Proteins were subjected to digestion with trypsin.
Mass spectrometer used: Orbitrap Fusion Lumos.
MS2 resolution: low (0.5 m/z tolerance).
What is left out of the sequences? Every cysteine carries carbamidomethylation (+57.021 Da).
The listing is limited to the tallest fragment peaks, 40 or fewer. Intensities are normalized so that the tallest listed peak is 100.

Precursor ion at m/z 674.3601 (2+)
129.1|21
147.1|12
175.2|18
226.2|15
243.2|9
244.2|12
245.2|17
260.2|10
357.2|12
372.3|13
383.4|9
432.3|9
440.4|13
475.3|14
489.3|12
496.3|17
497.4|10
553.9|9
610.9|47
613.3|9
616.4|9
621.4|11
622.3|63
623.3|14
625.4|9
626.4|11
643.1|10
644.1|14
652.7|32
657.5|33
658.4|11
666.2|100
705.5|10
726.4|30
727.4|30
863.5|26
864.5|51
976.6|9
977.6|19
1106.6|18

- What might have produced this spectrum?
  KNELHTELHAR (prob. 0.99)

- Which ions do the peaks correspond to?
  622.3: b5+ | 726.4: y6+ | 863.5: y7+ | 175.2: y1+ | 496.3: y4+ | 226.2: b2-NH3+ | 623.3: b5+ isotope | 372.3: b3+ | 432.3: y7++ | 243.2: b2+ | 976.6: y8+ | 625.4: y5+